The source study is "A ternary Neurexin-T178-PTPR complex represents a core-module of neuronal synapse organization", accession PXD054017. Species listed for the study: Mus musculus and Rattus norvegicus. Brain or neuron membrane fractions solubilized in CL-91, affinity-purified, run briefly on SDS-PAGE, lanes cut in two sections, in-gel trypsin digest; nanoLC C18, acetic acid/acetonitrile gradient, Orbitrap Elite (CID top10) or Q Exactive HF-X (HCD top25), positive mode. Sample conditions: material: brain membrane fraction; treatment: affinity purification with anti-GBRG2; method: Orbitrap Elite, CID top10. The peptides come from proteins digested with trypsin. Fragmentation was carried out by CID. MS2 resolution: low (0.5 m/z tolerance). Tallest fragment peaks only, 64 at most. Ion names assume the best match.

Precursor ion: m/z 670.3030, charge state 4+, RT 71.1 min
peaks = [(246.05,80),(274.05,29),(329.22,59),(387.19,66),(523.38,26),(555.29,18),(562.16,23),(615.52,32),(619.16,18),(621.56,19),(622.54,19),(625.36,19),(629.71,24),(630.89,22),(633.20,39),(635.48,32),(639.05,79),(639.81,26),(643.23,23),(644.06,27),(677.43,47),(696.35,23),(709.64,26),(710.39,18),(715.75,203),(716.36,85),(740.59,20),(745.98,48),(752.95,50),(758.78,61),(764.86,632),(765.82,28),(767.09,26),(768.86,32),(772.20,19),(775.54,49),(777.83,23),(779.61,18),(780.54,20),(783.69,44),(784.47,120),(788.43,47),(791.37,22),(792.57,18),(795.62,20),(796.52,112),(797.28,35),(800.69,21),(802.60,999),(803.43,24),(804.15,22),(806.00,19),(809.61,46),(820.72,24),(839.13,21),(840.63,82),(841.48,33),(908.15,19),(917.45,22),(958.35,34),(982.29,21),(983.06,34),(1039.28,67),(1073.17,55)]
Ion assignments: 329.22 y3, 788.43 y8, 917.45 y9, 1073.17 y19^2+, 764.86 y20^3+, 802.60 y21^3+, 274.05 b2, 387.19 b3, 796.52 y21-18^3+, 246.05 a2, 715.75 y13^2+ or y19^3+, 784.47 y14^2+ or b13^2+
Interpretation: C(cam)LLFDDSFLHTAFH(cam)EGSAEDGPR
Probability: 0.60
Competing matches: another sequence or form (0.40)
Precursor neutral mass: 2677.183 Da